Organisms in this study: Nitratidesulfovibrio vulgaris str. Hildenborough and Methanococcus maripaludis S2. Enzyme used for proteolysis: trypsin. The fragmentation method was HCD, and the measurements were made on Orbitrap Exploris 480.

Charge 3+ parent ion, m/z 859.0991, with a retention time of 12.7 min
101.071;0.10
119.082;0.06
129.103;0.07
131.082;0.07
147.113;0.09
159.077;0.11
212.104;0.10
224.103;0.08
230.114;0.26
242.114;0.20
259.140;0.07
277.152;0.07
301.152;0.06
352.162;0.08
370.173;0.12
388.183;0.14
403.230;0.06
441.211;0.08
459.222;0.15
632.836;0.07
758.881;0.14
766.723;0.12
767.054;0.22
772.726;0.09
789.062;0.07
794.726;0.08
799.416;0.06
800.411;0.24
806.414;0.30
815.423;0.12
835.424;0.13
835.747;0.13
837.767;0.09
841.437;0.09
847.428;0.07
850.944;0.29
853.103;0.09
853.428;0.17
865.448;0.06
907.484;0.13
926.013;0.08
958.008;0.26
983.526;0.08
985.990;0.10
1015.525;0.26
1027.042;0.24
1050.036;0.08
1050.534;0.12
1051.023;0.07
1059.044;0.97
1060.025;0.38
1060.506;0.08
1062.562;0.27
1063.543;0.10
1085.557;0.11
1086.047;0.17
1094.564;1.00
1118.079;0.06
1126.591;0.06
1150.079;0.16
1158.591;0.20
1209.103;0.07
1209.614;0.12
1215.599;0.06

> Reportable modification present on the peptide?
Yes, it carries oxidation on M17.

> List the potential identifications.
ASTQASDTIALHDRKDM[Oxidation]TTLNAAK [99%]

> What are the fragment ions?
1094.564 = y20++, 1059.044 = y19++, 806.414 = y14-H2O++, 850.944 = y15++, 1062.562 = y20-CH4SO++, 1015.525 = y18++, 958.008 = y17++, 230.114 = int TQ, 1027.042 = y19-CH4SO++, 242.114 = b3-H2O, 1158.591 = y21++, 1086.047 = y20-NH3++, 853.428 = parent-NH3+++, 1150.079 = y21-NH3++, 459.222 = b5, 758.881 = y13++, 388.183 = b4, 835.424 = y23+++, 907.484 = y16++, 815.423 = y14++, 1209.614 = y22++ isotope, 370.173 = b4-H2O, 1050.534 = y19-NH3++, 159.077 = b2, 1085.557 = y20-H2O++, 101.071 = Q immonium, 212.104 = int TQ-H2O, 853.103 = parent-H2O+++, 772.726 = y21+++, 147.113 = y1, 837.767 = parent-CH4SO+++, 983.526 = y18-CH4SO++, 926.013 = y17-CH4SO++, 1050.036 = y19-H2O++, 441.211 = b5-H2O, 1209.103 = y22++, 131.082 = a2, 847.428 = y8-H2O, 129.103 = y1-H2O, 632.836 = y11++, 865.448 = y8, 403.230 = y4, 301.152 = int TQA, 1126.591 = y21-CH4SO++